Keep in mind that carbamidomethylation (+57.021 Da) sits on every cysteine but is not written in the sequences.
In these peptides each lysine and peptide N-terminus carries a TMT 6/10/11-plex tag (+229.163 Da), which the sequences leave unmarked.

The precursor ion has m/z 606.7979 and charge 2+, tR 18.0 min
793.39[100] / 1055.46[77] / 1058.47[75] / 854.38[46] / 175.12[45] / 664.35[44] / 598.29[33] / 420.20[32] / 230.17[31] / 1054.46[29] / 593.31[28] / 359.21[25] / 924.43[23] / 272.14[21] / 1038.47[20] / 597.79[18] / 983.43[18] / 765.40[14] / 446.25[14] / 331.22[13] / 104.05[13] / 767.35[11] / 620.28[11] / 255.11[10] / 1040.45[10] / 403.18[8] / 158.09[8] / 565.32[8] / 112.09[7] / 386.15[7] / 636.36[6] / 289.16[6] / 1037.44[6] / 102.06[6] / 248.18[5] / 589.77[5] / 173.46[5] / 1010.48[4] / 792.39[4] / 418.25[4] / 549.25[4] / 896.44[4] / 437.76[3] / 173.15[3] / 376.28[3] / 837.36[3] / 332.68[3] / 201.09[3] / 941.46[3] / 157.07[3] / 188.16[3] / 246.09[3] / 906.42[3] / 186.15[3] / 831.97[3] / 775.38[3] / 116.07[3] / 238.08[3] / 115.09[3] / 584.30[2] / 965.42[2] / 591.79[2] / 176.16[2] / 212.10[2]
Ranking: {"ESFAEMNR": "99%"}
Modified residues: only the fixed ones; Backbone bonds with an ion: 7 of 7; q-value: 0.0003; Source protein: Cytochrome c oxidase subunit 4 isoform 1, mitochondrial (COX4I1, P13073); Location: 88-95; Taxon: Homo sapiens; Measured neutral mass: 1211.581 Da
Labelled peaks:
793.39[100] [b5] / 1055.46[77] [none] / 1058.47[75] [none] / 854.38[46] [y7] / 175.12[45] [y1] / 664.35[44] [b4] / 598.29[33] [p-NH3²⁺] / 420.20[32] [y3] / 230.17[31] [intact tag] / 1054.46[29] [none] / 593.31[28] [b3] / 359.21[25] [b1] / 924.43[23] [b6] / 272.14[21] [y2-NH3] / 1038.47[20] [b7] / 597.79[18] [p-H2O²⁺] / 983.43[18] [none] / 765.40[14] [a5] / 446.25[14] [b2] / 331.22[13] [a1] / 104.05[13] [immonium M] / 767.35[11] [y6] / 620.28[11] [y5] / 255.11[10] [none] / 1040.45[10] [none] / 403.18[8] [y3-NH3] / 158.09[8] [y1-NH3] / 565.32[8] [a3] / 112.09[7] [immonium R-NH3] / 386.15[7] [none] / 636.36[6] [a4] / 289.16[6] [y2] / 1037.44[6] [none] / 102.06[6] [immonium E] / 248.18[5] [none] / 589.77[5] [none] / 173.46[5] [none] / 1010.48[4] [a7] / 792.39[4] [none] / 418.25[4] [a2] / 549.25[4] [y4] / 896.44[4] [a6] / 437.76[3] [none] / 173.15[3] [none] / 376.28[3] [none] / 837.36[3] [y7-NH3] / 332.68[3] [none] / 201.09[3] [internal-AE] / 941.46[3] [none] / 157.07[3] [none] / 188.16[3] [none] / 246.09[3] [internal-MN] / 906.42[3] [b6-H2O] / 186.15[3] [none] / 831.97[3] [none] / 775.38[3] [b5-H2O] / 116.07[3] [none] / 238.08[3] [none] / 115.09[3] [none] / 584.30[2] [none] / 965.42[2] [none] / 591.79[2] [none] / 176.16[2] [none] / 212.10[2] [none]

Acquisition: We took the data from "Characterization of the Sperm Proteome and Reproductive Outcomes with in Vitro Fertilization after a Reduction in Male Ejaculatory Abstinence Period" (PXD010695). Taxonomy: Homo sapiens. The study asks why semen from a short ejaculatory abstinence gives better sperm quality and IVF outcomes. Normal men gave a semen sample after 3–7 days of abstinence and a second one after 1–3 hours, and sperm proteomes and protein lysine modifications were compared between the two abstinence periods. Conditions of this sample: material: sperm from semen; clinical group: normal. Digestion protease: trypsin. Spectra from Orbitrap Fusion, fragmentation method HCD.